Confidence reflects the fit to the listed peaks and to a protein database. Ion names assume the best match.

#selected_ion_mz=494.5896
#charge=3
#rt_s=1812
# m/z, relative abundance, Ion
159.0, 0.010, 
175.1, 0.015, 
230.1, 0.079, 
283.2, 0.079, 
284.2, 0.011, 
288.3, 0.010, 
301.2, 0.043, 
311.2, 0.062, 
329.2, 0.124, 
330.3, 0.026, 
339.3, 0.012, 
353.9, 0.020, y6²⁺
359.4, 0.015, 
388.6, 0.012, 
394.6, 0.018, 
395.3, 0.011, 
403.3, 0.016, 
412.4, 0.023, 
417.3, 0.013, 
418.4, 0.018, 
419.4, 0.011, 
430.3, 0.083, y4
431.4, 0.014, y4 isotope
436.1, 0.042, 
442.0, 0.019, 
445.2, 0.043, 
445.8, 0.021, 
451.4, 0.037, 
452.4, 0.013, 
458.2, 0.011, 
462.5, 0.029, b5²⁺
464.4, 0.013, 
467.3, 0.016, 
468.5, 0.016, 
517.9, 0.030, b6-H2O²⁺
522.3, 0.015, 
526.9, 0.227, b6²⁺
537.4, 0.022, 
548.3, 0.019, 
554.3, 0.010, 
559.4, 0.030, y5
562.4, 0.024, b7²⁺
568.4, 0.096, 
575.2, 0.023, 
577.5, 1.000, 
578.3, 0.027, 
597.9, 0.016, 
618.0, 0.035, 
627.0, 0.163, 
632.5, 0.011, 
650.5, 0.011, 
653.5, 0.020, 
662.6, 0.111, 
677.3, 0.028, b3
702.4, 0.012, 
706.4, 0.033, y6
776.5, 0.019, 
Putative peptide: [+304.2054]-NEEVM[+15.9949]EAALR (very likely, 90%)
Modified residues: an iTRAQ 8-plex tag on the N-terminus and oxidation on M5 | Theoretical neutral mass: 1480.7498 Da | Precursor mass error: -1.9 ppm | Backbone bonds with an ion: 5 of 9 | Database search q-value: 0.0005 | Neutral mass: 1480.747 Da

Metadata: The sample derives from Rattus rattus. Rat INS-1E insulinoma cells were treated with palmitate or thapsigargin over a time course (0, 4, 16, 24 h) in biological duplicate, each set labelled with iTRAQ 8-plex. The study maps the beta-cell proteome response to lipotoxicity and ER stress. Sample conditions: material: INS-1E insulinoma cells; strain: INS-1E. The proteins underwent trypsin digestion. The instrument in this experiment was LTQ Orbitrap Velos; ions were fragmented by CID. MS2 resolution: low (0.5 m/z tolerance).